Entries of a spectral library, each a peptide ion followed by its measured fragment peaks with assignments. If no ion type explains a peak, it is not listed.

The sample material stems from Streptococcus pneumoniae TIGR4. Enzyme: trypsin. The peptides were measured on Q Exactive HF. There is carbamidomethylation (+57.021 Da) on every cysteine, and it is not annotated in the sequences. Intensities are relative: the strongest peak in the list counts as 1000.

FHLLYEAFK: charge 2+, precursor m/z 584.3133
mz:84.081 ab:224 "K-NH3 immonium" | mz:86.097 ab:373 "L/I immonium" | mz:110.072 ab:549 "H immonium" | mz:120.081 ab:894 "F immonium" |
mz:129.103 ab:468 "y(1)-H2O" | mz:130.086 ab:220 "y(1)-NH3" | mz:136.075 ab:260 "Y immonium" | mz:147.113 ab:351 "y(1)" |
mz:257.139 ab:282 "a(2)" | mz:285.133 ab:1000 "b(2)" | mz:294.184 ab:224 "y(2)" | mz:365.224 ab:226 "y(3)" |
mz:398.217 ab:250 "b(3)" | mz:657.324 ab:232 "y(5)" | mz:770.401 ab:190 "y(6)"
How sure: 0.99

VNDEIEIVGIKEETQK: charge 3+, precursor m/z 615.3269
mz:129.102 ab:342 "y(1)-H2O" | mz:130.087 ab:193 "y(1)-NH3" | mz:147.112 ab:198 "y(1)" | mz:214.119 ab:283 "b(2)" |
mz:356.219 ab:155 "internal IEI" | mz:358.160 ab:200 "internal DEI" | mz:359.121 ab:427 "internal NDE" | mz:487.203 ab:399 "internal DEIE" |
mz:634.305 ab:190 "y(5)" | mz:693.894 ab:259 "y(12)++" | mz:749.912 ab:144 "y(13)-NH3++" | mz:762.403 ab:407 "y(6)" |
mz:932.511 ab:1000 "y(8)" | mz:1031.581 ab:751 "y(9)" | mz:1144.676 ab:256 "y(10)" | mz:1273.675 ab:312 "y(11)"
How sure: 0.99